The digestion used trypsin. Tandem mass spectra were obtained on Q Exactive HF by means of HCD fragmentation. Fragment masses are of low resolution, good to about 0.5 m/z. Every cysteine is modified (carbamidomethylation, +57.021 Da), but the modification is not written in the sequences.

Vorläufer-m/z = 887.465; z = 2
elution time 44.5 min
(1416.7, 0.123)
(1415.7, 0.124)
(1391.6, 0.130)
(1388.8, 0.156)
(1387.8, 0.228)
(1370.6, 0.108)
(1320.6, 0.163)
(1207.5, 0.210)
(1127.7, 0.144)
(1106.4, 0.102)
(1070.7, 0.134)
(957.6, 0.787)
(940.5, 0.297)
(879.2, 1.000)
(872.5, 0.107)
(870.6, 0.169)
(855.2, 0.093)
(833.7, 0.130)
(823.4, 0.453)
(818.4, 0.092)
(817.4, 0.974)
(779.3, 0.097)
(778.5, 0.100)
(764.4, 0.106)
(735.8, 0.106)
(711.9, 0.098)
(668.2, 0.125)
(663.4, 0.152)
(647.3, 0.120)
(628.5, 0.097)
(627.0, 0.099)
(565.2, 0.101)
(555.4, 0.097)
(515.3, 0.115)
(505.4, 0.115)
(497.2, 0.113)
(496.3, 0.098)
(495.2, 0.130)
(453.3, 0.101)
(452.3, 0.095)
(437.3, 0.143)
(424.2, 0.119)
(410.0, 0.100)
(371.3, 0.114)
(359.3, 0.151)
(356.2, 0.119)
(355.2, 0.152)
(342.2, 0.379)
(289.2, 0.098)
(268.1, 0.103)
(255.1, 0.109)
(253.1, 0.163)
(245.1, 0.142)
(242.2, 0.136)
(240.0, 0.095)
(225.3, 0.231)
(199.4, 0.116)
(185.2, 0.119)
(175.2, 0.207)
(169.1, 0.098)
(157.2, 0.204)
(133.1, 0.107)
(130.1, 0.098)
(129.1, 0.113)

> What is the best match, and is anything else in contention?
1. RLLALTSSDLGCQPSR	99%

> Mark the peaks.
817.4 (y7), 957.6 (b9), 342.2 (y3-NH3), 940.5 (b9-NH3), 1207.5 (y11), 175.2 (y1), 157.2 (y1-H2O), 253.1 (b2-NH3), 1320.6 (y12), 355.2 (a3), 359.3 (y3), 1127.7 (b11), 437.3 (b4-NH3), 242.2 (a2), 1070.7 (b10), 1391.6 (y13), 1415.7 (b13), 1416.7 (b13 isotope), 647.3 (y5), 129.1 (a1), 1106.4 (y10), 818.4 (y7 isotope)